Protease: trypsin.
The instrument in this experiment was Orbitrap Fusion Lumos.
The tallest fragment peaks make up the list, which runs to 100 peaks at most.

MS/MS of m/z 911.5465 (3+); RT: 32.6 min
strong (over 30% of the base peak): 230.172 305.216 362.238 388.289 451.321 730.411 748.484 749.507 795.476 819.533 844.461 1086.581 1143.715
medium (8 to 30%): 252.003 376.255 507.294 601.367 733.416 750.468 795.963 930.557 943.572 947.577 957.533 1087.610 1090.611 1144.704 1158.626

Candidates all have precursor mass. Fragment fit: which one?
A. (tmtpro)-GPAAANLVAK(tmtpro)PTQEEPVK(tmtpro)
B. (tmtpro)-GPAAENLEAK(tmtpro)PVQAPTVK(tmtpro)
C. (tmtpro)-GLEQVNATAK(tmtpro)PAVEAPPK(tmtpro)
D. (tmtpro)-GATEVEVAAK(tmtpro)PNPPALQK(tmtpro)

Option B: (tmtpro)-GPAAENLEAK(tmtpro)PVQAPTVK(tmtpro).

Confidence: 99%
Fragment ions:
cleaved tag	305.216
b1	362.238
y1	451.321
b4	601.367
b5	730.411
y4	748.484
b10^2+	795.476
y5	819.533
b6	844.461
y6-NH3	930.557
y6	947.577
b7	957.533
b8	1086.581
y8	1143.715